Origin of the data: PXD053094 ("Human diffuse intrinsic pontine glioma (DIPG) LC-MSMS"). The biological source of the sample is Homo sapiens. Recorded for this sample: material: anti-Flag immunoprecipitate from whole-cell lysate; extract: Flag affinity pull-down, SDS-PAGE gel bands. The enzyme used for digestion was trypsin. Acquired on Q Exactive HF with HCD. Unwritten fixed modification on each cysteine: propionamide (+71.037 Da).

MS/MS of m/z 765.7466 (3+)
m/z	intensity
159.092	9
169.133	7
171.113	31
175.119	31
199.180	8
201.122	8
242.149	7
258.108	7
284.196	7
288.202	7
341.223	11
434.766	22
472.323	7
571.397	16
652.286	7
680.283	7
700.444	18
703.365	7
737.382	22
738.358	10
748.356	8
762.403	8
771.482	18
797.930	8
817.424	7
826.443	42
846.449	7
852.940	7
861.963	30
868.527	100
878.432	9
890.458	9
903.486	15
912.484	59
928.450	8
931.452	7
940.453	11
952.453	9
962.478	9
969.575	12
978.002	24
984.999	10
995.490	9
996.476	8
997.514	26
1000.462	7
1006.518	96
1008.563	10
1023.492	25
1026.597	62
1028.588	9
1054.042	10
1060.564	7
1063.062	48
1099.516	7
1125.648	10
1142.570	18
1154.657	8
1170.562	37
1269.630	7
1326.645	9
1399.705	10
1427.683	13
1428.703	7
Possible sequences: not identified
Precursor neutral mass: 2294.218 Da